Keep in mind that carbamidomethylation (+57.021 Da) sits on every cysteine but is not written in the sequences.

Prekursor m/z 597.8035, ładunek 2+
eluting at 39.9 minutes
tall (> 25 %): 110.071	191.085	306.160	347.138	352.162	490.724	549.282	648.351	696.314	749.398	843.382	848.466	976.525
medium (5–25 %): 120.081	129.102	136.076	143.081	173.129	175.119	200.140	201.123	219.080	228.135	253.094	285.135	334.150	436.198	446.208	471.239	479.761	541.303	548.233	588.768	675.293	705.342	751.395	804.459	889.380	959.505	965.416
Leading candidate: SMQVTVLTCR 99%
Modified residues: only the fixed ones
Calculated monoisotopic mass: 1193.5897 Da
Mass error: +2.3 ppm
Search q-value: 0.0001
Protein: Proteasome assembly chaperone 1 (Psmg1, Q9JK23)
Measured neutral mass: 1193.592 Da
Residues whose order the peaks leave open: S1-M2, T8-C9
Marked peaks: 173.129: internal VT-CO, 175.119: y1, 191.085: a2, 200.140: internal QV-CO, 201.123: internal VT, 219.080: b2, 228.135: internal QV, 347.138: b3, 436.198: y3, 446.208: b4, 479.761: y8-H2O^2, 549.282: y4, 648.351: y5, 749.398: y6, 848.466: y7, 959.505: y8-NH3, 976.525: y8
Likely interfering peptide: VDHFGFADMR, 2+, precursor 597.77. Ions: 306.160: y2, 352.162: b3, 696.314: y6, 843.382: y7, 889.380: b8

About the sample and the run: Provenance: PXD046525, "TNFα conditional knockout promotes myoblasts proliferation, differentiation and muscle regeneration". Organism(s): Mus musculus. Sample conditions: material: primary myoblasts; genotype: floxed control (Tnf flox); time: 2 days differentiation; extract: cytoplasmic protein fraction. The peptides result from digestion with trypsin. Instrument: Orbitrap Exploris 480, HCD.